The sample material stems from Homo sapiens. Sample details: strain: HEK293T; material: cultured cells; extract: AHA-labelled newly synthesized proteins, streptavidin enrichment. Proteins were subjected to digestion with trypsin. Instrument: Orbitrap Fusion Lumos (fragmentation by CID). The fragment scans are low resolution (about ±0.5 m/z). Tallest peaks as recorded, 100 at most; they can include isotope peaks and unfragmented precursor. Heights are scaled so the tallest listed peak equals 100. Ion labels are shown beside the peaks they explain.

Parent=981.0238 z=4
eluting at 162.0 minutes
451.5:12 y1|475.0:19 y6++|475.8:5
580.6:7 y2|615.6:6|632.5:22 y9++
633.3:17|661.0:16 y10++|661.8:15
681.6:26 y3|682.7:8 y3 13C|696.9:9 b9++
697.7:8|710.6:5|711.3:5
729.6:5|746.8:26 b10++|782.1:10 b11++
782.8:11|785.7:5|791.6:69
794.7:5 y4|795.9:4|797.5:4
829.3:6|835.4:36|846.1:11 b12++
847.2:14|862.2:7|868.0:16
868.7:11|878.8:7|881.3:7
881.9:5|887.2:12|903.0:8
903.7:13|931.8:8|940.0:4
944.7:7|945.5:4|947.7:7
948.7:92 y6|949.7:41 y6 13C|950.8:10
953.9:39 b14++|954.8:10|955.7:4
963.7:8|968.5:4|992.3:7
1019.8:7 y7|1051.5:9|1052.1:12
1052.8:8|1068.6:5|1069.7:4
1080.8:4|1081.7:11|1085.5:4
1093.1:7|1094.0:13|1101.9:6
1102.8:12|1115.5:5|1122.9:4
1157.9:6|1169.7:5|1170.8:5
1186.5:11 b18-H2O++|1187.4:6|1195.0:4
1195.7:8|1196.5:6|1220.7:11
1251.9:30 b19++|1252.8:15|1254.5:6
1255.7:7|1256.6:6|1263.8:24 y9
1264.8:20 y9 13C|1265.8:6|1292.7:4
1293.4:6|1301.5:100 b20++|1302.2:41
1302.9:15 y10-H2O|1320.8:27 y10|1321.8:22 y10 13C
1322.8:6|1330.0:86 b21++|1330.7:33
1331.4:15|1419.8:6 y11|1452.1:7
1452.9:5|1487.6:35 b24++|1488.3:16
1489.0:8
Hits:
1. [TMTpro]-EALDHMVEYVAQNTPVTWLVGPFAPGITEK[TMTpro] - secure, 99%
Chemical formula: C168[13C]14H280N38[15N]4O51S; Calculated mass: 3920.0679 Da; Precursor error: -0.5 ppm; Matched intensity: 50%; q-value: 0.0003; Protein match: Perilipin-3 (PLIN3, O60664); Protein positions: 399-428; Observed mass: 3920.066 Da; Order taken from the database: E1-Y9, N13-T14, P15-L19, P22-F23, P25-G26